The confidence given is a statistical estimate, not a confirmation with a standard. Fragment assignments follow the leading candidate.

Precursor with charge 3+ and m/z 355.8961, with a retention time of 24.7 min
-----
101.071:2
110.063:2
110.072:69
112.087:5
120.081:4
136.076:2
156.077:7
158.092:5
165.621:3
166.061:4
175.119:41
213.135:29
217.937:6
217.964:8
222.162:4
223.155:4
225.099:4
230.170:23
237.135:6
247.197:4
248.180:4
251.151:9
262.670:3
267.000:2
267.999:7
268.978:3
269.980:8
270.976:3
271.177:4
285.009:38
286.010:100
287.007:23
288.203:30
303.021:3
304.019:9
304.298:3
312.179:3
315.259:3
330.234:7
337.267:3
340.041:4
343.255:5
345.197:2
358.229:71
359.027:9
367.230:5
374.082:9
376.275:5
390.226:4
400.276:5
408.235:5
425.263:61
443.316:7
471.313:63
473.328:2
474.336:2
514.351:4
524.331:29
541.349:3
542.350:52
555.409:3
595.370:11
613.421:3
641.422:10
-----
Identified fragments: y1 175.119, y2 288.203, y3 425.263, y3++ 213.135, y4 524.331, y4++ 262.670, y5 595.370, b1 358.229, b2 471.313, b3 542.350, b4 641.422, y1-NH3 158.092, y2-NH3 271.177, y3-NH3 408.235, a1 330.234, a2 443.316, a3 514.351, a4 613.421, int HL-CO 223.155, int VH 237.135, int HL 251.151, imm(Q) 101.071, imm(H) 110.072, imm(R-NH3) 112.087, whole tag 230.170
Leading candidate: [TMT6plex]-QLAVHLR [almost certain]
Explained intensity: 63%
Bonds covered: 6 of 6
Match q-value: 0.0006
Order not shown by the fragments: none

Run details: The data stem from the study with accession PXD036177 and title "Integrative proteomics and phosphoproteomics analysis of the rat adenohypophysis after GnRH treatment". Source species: Rattus norvegicus. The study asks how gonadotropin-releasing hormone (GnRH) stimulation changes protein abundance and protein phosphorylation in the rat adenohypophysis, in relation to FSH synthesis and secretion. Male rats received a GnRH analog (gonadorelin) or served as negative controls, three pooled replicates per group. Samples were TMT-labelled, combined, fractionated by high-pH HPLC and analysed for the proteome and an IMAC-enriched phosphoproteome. Conditions of this sample: material: adenohypophysis; multiplexed conditions: negative control and GnRH (gonadorelin) treated. enzyme=trypsin. For these measurements the instrument was Q Exactive HF and fragmentation was done by HCD.